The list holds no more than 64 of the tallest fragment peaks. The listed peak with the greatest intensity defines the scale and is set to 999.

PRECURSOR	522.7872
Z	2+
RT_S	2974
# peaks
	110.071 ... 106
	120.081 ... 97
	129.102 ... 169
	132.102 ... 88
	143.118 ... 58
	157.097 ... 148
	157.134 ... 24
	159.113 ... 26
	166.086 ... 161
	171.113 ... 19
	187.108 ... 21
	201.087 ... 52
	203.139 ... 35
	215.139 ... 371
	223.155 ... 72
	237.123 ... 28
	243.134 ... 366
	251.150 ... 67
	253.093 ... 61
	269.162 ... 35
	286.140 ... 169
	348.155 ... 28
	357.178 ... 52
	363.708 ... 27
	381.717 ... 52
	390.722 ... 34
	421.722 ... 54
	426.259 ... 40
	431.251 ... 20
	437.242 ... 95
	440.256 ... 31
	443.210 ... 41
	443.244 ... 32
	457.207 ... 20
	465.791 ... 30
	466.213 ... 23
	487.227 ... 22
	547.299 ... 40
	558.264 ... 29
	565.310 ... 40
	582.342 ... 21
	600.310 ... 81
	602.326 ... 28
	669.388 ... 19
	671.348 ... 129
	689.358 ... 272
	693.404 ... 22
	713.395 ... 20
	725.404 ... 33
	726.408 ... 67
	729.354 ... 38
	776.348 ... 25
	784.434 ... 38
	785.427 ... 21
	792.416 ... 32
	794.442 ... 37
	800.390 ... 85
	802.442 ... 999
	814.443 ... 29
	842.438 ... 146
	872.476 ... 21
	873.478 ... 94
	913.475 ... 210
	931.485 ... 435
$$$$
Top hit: IELSRNEAL [leaning, 75%]; IEISRNEAL [doubtful, 25%]
These differ only by I and L, which have the same mass.
Observed mass: 1043.560 Da
Explained peaks (best match):
132.102	y1
201.087	EA internal
203.139	y2
215.139	a2
243.134	b2
421.722	b7^2
487.227	SRNE internal
602.326	y5
671.348	y6-H2O
689.358	y6
713.395	b6
784.434	y7-H2O
802.442	y7
814.443	a7
842.438	b7
913.475	b8
931.485	y8

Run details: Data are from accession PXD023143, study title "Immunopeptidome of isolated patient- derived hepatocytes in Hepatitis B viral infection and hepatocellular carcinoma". Taxonomy: Homo sapiens. Conditions of this sample: extract: HLA-I bound peptides (immunoprecipitation). Protease treatment was omitted before the peptides were measured. MS instrument: Orbitrap Fusion Lumos | fragmentation: HCD.